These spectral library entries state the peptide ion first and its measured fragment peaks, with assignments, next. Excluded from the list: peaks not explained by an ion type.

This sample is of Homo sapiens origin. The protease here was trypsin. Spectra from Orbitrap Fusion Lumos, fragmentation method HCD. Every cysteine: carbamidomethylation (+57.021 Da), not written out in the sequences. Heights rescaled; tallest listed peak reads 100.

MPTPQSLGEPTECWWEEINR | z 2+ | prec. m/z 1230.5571
175.119 ... 44 = y1, 284.127 ... 8 = internal GEP, 289.162 ... 14 = y2, 295.140 ... 16 = internal PQS-H2O
313.151 ... 28 = internal PQS, 330.149 ... 28 = b3, 339.168 ... 9 = internal EIN-H2O, 357.179 ... 10 = internal EIN
402.249 ... 11 = y3, 483.260 ... 9 = internal PQSLG, 488.179 ... 8 = internal PTEC, 531.291 ... 18 = y4
612.296 ... 14 = internal PQSLGE, 660.338 ... 13 = y5, 846.410 ... 16 = y6, 1032.492 ... 17 = y7
1192.538 ... 18 = y8, 1422.626 ... 8 = y10, 1519.667 ... 100 = y11, 1648.721 ... 14 = y12
1705.722 ... 56 = y13, 1818.811 ... 16 = y14, 1819.821 ... 25 = y14 isotope, 1905.843 ... 23 = y15
Probability correct: 99%

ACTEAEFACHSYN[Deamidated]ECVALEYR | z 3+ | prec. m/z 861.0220
158.093 ... 6 = y1-NH3, 173.093 ... 7 = internal EA-CO, 175.120 ... 30 = y1, 201.088 ... 15 = internal EA
203.103 ... 11 = internal TE-CO, 204.081 ... 25 = a2, 213.088 ... 11 = internal TE-H2O, 225.099 ... 10 = internal HS
231.099 ... 22 = internal TE, 232.076 ... 56 = b2, 262.088 ... 6 = internal CT, 270.105 ... 8 = internal CH-CO
284.126 ... 10 = internal TEA-H2O, 298.098 ... 16 = internal CH, 302.137 ... 18 = internal TEA, 315.114 ... 8 = b3-H2O
321.158 ... 10 = y2-NH3, 330.134 ... 7 = internal EAE, 333.125 ... 8 = b3, 338.184 ... 59 = y2
348.158 ... 14 = internal AEF, 373.120 ... 7 = internal CTE-H2O, 391.131 ... 6 = internal CTE, 419.197 ... 7 = internal AEFA
431.182 ... 12 = internal TEAE, 444.158 ... 8 = b4-H2O, 462.170 ... 7 = b4, 467.228 ... 24 = y3
580.312 ... 27 = y4, 651.350 ... 58 = y5, 750.417 ... 27 = y6, 762.341 ... 11 = y12-H2O²⁺
771.343 ... 18 = y12²⁺, 771.845 ... 21 = y12²⁺ isotope, 851.361 ... 13 = y13²⁺, 886.873 ... 9 = y14²⁺
887.381 ... 13 = y14²⁺ isotope, 960.414 ... 15 = y15²⁺, 960.916 ... 24 = y15²⁺ isotope, 1021.488 ... 9 = y8-H2O
1024.934 ... 12 = y16²⁺, 1039.495 ... 58 = y8, 1051.949 ... 8 = y17-NH3²⁺, 1060.454 ... 18 = y17²⁺
1060.955 ... 29 = y17²⁺ isotope, 1115.966 ... 6 = y18-H2O²⁺, 1116.477 ... 10 = y18-H2O²⁺ isotope, 1124.977 ... 8 = y18²⁺
1125.476 ... 16 = y18²⁺ isotope, 1154.525 ... 44 = y9, 1175.496 ... 18 = y19²⁺, 1176.001 ... 31 = y19²⁺ isotope
1317.587 ... 54 = y10, 1386.604 ... 9 = y11-H2O, 1404.619 ... 100 = y11, 1541.679 ... 42 = y12
1701.705 ... 20 = y13, 1702.711 ... 27 = y13 isotope, 1772.744 ... 16 = y14
Probability correct: 99%